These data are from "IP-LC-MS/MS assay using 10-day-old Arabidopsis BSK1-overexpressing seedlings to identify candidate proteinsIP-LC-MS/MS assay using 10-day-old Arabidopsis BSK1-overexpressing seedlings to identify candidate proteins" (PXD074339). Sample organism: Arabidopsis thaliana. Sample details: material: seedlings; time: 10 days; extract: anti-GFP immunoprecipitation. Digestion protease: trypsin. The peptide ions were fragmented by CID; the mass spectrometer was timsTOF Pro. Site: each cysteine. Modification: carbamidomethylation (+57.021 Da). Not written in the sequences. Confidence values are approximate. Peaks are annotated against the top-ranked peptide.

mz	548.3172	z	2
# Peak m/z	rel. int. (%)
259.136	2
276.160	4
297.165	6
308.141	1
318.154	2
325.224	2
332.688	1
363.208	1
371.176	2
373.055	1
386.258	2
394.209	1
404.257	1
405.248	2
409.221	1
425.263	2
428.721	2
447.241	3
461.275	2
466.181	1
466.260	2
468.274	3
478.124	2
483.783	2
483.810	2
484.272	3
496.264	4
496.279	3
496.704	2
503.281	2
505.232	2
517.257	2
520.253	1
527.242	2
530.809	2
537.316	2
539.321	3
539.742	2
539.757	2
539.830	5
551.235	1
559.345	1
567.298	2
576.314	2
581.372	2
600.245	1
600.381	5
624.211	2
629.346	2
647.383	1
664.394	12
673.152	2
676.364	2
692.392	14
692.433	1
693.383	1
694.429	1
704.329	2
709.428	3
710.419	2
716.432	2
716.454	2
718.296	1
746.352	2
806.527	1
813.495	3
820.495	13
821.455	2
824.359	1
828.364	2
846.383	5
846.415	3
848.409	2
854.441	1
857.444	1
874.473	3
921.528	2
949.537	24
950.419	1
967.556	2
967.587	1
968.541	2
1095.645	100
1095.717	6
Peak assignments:
| m/z | ion |
|---|---|
| 276.16 | y2 +EK |
| 404.26 | y3 +K |
| 600.38 | y5 +PV |
| 967.59 | y8 +RPN |
| 496.26 | b5 |
| 297.17 | b6^2 +P |
| 692.39 | b7 +V |
| 820.50 | b8 +K |
| 949.54 | b9 +E |
| 259.14 | y2-NH3 |
| 466.26 | b9-H2O^2 |
| 468.27 | a5 |
| 664.39 | a7 |
| 539.32 | p-H2O^2 |
| 1095.65 | p |
Peptide candidates:
#1 GARPNPVKEK | secure
Elemental formula: C47H82N16O14 | Precursor error: +0.2 ppm | Bonds covered: 6 of 9 | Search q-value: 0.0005 | Residues whose order the peaks leave open: G1-A2, R3-N5